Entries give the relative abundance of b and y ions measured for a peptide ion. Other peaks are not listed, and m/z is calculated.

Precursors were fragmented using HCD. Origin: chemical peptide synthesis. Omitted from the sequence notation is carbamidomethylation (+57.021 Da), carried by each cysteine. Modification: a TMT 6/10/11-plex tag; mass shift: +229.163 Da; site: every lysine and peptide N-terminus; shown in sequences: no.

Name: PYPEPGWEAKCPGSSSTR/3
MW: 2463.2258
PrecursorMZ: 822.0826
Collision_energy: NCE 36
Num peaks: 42
175.119 14 y1
276.167 3 y2
327.223 3 b1
346.172 2 y7 2+
363.199 3 y3
450.231 3 y4
490.286 50 b2
537.263 3 y5
587.339 1 b3
594.284 3 y6
604.816 6 y9 2+
640.335 22 y10 2+
691.337 33 y7
704.856 5 y11 2+
716.382 47 b4
797.896 6 y12 2+
807.440 19 b10 2+
813.434 2 b5
826.407 4 y13 2+
851.368 22 y8
870.456 15 b6
874.933 100 y14 2+
887.455 14 b11 2+
939.454 7 y15 2+
964.492 3 b13 2+
987.981 74 y16 2+
1008.008 3 b14 2+
1051.525 3 b15 2+
1056.535 5 b7
1069.512 6 y17 2+
1095.041 1 b16 2+
1145.564 15 b17 2+
1185.578 7 b8
1208.625 5 y9
1256.615 3 b9
1279.663 10 y10
1408.705 6 y11
1594.785 4 y12
1651.806 2 y13
1748.859 10 y14
1877.901 2 y15
1974.954 2 y16

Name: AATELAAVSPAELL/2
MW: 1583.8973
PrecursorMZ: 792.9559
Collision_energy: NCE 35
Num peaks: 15
132.102 6 y1
245.186 8 y2
301.207 5 b1
372.244 7 b2
374.229 2 y3
473.292 7 b3
542.318 16 y5
602.335 34 b4
629.350 5 y6
715.419 42 b5
786.456 67 b6
857.493 100 b7
956.561 52 b8
1043.593 34 b9
1340.726 1 b12

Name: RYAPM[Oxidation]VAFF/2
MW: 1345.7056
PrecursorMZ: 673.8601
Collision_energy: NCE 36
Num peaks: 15
166.086 22 y1
313.155 44 y2
359.216 16 b4 2+
384.192 1 y3
386.271 10 b1
432.734 100 b5 2+
482.268 58 b6 2+
517.786 73 b7 2+
549.335 5 b2
591.321 12 b8 2+
620.372 18 b3
717.424 4 b4
864.460 23 b5
963.528 8 b6
1034.565 16 b7

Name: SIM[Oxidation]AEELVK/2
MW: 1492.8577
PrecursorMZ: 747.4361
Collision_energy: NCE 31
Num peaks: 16
317.202 46 b1
376.276 100 y1
430.286 54 b2
475.344 37 y2
577.322 24 b3
588.428 40 y3
648.359 17 b4
717.471 41 y4
777.401 23 b5
846.513 26 y5
906.444 26 b6
917.551 37 y6
1019.528 29 b7
1064.586 25 y7
1118.596 26 b8
1177.670 11 y8

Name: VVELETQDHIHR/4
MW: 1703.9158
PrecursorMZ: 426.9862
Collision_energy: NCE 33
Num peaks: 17
175.119 42 y1
281.664 15 y4 2+
312.178 45 y2
329.239 83 b1
339.178 6 y5 2+
403.207 4 y6 2+
425.262 27 y3
428.307 89 b2
453.731 32 y7 2+
518.252 16 y8 2+
557.350 100 b3
562.321 33 y4
574.794 5 y9 2+
670.434 13 b4
677.348 23 y5
805.406 8 y6
906.454 6 y7

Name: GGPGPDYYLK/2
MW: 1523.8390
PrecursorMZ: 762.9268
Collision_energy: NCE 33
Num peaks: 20
287.192 19 b1
344.213 41 b2
376.276 61 y1
441.266 4 b3
489.360 32 y2
498.287 20 b4
514.287 3 y6 2+
591.324 13 y8 2+
619.835 9 y9 2+
652.423 23 y3
710.367 100 b6
815.486 74 y4
873.430 21 b7
930.513 5 y5
1027.566 20 y6
1036.494 28 b8
1084.588 9 y7
1149.578 22 b9
1181.640 22 y8
1238.662 15 y9

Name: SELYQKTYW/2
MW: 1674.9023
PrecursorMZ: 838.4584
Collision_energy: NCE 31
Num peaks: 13
205.097 8 y1
317.202 19 b1
446.245 51 b2
559.329 39 b3
604.358 70 b6 2+
654.882 89 b7 2+
736.414 100 b8 2+
826.466 28 y4
850.451 34 b5
954.525 32 y5
1117.588 43 y6
1230.672 32 y7
1359.715 30 y8

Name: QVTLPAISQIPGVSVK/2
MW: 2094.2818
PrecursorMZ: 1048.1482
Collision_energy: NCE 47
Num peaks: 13
358.229 100 b1
376.276 29 y1
457.297 50 b2
475.344 8 y2
558.345 50 b3
562.376 12 y3
661.445 2 y4
671.429 19 b4
718.466 2 y5
768.482 2 b5
815.519 13 y6
839.519 6 b6
952.603 1 b7

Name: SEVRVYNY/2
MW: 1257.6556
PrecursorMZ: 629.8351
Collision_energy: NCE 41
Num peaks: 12
182.081 10 y1
296.124 10 y2
317.202 24 b1
351.211 39 b4 2+
446.245 100 b2
482.277 8 b6 2+
539.298 7 b7 2+
545.313 51 b3
701.414 5 b4
714.357 3 y5
813.425 37 y6
942.468 14 y7

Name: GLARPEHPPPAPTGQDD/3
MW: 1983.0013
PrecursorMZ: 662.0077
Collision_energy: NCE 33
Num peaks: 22
134.045 3 y1
249.072 8 y2
377.130 2 y3
427.258 12 b6 2+
434.152 2 y4
495.788 68 b7 2+
535.199 1 y5
544.314 16 b8 2+
592.841 12 b9 2+
632.252 14 y6
641.367 7 b10 2+
676.885 100 b11 2+
703.289 1 y7
725.412 2 b12 2+
775.936 7 b13 2+
800.342 2 y8
804.446 11 b14 2+
853.509 3 b6
868.476 5 b15 2+
897.395 4 y9
990.568 15 b7
994.448 11 y10

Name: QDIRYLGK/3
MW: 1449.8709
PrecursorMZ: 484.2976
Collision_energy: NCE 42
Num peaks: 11
358.229 26 b1
371.724 8 b4 2+
376.276 8 y1
433.297 46 y2
453.256 1 b5 2+
473.256 100 b2
489.819 71 y6 2+
538.309 1 b7 2+
546.381 20 y3
586.340 7 b3
709.445 17 y4

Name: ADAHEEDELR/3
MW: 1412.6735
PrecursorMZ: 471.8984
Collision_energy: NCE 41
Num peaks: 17
175.119 24 y1
288.203 25 y2
301.207 8 b1
312.669 12 b4 2+
377.190 5 b5 2+
416.234 100 b2
417.246 32 y3
441.711 2 b6 2+
464.212 4 y7 2+
487.271 60 b3
499.225 5 b7 2+
499.731 4 y8 2+
532.273 9 y4
624.330 4 b4
661.315 14 y5
790.358 20 y6
927.417 1 y7

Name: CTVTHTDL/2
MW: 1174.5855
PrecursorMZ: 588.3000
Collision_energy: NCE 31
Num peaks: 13
132.102 1 y1
247.129 4 y2
348.177 7 y3
390.201 3 b1
414.715 46 b5 2+
465.239 54 b6 2+
485.235 12 y4
491.249 8 b2
522.753 100 b7 2+
586.283 3 y5
590.317 23 b3
691.365 64 b4
828.424 11 b5

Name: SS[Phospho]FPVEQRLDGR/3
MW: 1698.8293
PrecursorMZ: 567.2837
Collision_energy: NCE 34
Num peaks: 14
175.119 4 y1
232.140 70 y2
317.202 3 b1
347.167 2 y3
372.709 38 y6 2+
437.230 2 y7 2+
460.251 3 y4
484.201 4 b2
535.291 100 y9 2+
608.825 16 y10 2+
631.269 4 b3
734.855 20 b10 2+
827.390 1 b5
956.433 2 b6